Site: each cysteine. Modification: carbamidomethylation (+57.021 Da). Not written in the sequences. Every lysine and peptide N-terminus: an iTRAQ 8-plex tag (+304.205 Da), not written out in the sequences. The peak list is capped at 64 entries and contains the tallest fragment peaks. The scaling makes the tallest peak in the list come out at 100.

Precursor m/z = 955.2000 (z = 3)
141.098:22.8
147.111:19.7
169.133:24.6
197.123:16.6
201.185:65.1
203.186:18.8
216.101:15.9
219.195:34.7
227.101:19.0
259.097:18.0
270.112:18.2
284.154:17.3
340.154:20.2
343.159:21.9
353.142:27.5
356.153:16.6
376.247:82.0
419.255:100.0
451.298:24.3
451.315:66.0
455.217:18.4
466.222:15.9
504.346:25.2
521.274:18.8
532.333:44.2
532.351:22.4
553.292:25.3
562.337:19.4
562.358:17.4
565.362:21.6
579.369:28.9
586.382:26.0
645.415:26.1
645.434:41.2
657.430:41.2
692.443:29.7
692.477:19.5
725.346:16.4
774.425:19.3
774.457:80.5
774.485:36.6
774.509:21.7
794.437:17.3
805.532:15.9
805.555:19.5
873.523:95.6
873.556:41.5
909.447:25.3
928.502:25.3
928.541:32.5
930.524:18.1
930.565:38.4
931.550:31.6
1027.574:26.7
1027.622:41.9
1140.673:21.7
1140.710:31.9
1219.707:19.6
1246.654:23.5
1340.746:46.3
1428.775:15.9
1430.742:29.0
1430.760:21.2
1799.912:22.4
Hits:
1. APIAVGDVIPDGTLAFLDNDNK (90%)
Chemical formula: C114[13C]14H207N31[15N]2O40 | Theoretical neutral mass: 2862.5588 Da | Precursor mass error: +6.7 ppm | Cleavages seen: 10 of 21 | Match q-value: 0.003 | Residues whose order the peaks leave open: P2-I3, V5-D7, P10-L17, N19-D20
Fragment matches: {"343.159": "internal LDN", "376.247": "b1", "451.315": "y1", "565.362": "y2", "586.382": "b3", "657.430": "b4", "794.437": "y4", "909.447": "y5", "928.541": "b7", "1027.622": "b8", "1140.710": "b9"}

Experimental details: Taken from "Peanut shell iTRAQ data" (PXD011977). Species sampled: Arachis hypogaea. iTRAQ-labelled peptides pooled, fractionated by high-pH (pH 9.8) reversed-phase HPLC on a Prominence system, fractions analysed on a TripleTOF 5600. The protease used was trypsin. The spectra were recorded on TripleTOF 5600.